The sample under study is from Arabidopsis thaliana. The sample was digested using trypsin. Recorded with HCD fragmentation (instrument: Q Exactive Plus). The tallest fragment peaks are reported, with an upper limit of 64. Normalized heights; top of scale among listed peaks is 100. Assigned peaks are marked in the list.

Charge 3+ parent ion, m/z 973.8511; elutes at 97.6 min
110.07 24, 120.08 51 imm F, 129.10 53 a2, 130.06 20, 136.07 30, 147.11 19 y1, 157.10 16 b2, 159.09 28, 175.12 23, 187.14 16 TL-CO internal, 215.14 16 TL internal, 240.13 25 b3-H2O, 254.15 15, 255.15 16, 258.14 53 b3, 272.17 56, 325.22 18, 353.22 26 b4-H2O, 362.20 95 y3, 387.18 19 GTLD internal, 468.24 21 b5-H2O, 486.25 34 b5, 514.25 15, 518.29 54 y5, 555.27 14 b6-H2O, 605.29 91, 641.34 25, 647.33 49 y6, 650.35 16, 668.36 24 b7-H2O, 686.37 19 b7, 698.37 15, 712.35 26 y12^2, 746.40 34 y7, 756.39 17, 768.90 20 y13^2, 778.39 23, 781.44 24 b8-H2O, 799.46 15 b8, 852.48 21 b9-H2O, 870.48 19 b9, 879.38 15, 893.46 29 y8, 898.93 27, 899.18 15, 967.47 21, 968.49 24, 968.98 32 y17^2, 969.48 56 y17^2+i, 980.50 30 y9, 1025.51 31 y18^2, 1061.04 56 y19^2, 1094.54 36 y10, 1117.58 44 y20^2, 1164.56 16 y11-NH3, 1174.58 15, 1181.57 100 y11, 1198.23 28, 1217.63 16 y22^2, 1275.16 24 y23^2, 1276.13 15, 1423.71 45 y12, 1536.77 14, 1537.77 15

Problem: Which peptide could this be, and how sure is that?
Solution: {"VGTLDSLLALGDDLLK(gg)SNSFVEGVSQK": "99%"}